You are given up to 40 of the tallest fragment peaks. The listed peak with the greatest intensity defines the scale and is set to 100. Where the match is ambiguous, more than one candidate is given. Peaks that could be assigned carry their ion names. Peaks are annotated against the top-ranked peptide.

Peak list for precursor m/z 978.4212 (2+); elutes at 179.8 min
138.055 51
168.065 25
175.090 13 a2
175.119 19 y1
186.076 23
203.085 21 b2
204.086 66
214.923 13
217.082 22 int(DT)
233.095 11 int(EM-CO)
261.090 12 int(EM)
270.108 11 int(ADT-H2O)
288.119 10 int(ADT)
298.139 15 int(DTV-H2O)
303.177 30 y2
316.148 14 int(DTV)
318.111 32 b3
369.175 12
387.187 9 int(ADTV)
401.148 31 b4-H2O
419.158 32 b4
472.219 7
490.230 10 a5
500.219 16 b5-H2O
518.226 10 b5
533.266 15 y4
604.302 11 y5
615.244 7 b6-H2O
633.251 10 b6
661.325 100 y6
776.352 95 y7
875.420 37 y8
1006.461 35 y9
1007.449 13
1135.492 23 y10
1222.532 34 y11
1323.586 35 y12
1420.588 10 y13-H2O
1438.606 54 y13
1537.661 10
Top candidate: MADTVDTSEMVN[Deamidated]GATEQR, 99%
Mods: deamidation on N12 | Elemental formula: C76H126N22O34S2 | Precursor mass error: +1.5 ppm | Explained intensity: 78% | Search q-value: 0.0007 | Species: Callithrix jacchus

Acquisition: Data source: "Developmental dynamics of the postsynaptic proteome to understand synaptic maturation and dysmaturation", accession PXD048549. Organisms in this study: Callithrix jacchus and Mus musculus. Sample conditions: health: normal; time: adult; extract: postsynaptic density fraction. Proteins were digested with trypsin. Acquired on Q Exactive HF-X with HCD.